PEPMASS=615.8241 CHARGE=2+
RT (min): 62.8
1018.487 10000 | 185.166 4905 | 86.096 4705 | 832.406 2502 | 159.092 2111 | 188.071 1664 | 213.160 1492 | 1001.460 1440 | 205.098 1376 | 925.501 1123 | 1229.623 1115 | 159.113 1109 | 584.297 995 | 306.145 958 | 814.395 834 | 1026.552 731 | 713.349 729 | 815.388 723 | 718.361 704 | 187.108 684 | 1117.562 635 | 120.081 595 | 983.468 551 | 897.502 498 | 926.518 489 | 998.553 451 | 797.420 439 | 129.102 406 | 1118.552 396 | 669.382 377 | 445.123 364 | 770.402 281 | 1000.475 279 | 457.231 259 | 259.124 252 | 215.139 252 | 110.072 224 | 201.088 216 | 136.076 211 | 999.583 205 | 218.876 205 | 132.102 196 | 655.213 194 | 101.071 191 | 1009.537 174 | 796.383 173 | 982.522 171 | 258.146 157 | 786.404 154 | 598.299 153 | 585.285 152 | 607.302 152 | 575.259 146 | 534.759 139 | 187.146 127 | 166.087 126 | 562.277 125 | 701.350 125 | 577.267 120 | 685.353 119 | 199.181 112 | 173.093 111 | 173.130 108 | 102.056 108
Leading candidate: IVWNRQQTW (prob. 0.99)
PTMs: none; Precursor error: +2.5 ppm; Backbone bonds with an ion: 7 of 8; Protein: Pro-neuregulin-3, membrane-bound isoform (NRG3, P56975); Protein positions: 58-66; Taxon: Homo sapiens; Observed mass: 1229.634 Da; Stretches of unproven order: none
Fragment annotation:
1018.487 10000 = y7+ | 185.166 4905 = a2+ | 86.096 4705 = imm. L/I | 832.406 2502 = y6+ | 159.092 2111 = imm. W | 188.071 1664 = n/a | 213.160 1492 = b2+ | 1001.460 1440 = y7-NH3+ | 205.098 1376 = y1+ | 925.501 1123 = b7+ | 1229.623 1115 = n/a | 159.113 1109 = n/a | 584.297 995 = n/a | 306.145 958 = y2+ | 814.395 834 = y6-H2O+ | 1026.552 731 = b8+ | 713.349 729 = n/a | 815.388 723 = y6-NH3+ | 718.361 704 = y5+ | 187.108 684 = n/a | 1117.562 635 = y8+ | 120.081 595 = n/a | 983.468 551 = n/a | 897.502 498 = a7+ | 926.518 489 = n/a | 998.553 451 = a8+ | 797.420 439 = n/a | 129.102 406 = n/a | 1118.552 396 = n/a | 669.382 377 = b5+ | 445.123 364 = n/a | 770.402 281 = n/a | 1000.475 279 = y7-H2O+ | 457.231 259 = internal WNR | 259.124 252 = n/a | 215.139 252 = n/a | 110.072 224 = n/a | 201.088 216 = n/a | 136.076 211 = n/a | 999.583 205 = n/a | 218.876 205 = n/a | 132.102 196 = n/a | 655.213 194 = n/a | 101.071 191 = imm. Q | 1009.537 174 = n/a | 796.383 173 = n/a | 982.522 171 = n/a | 258.146 157 = n/a | 786.404 154 = n/a | 598.299 153 = n/a | 585.285 152 = n/a | 607.302 152 = n/a | 575.259 146 = n/a | 534.759 139 = n/a | 187.146 127 = n/a | 166.087 126 = n/a | 562.277 125 = n/a | 701.350 125 = n/a | 577.267 120 = n/a | 685.353 119 = n/a | 199.181 112 = n/a | 173.093 111 = n/a | 173.130 108 = n/a | 102.056 108 = n/a

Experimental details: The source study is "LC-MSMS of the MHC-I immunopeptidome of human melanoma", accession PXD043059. In terms of species, the sample is from Homo sapiens. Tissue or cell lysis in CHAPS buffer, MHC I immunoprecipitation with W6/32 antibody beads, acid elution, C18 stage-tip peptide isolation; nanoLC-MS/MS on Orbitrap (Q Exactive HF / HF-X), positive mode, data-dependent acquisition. Sample details: extract: MHC class I immunoprecipitated peptides. Proteolytic digestion was not part of the sample preparation.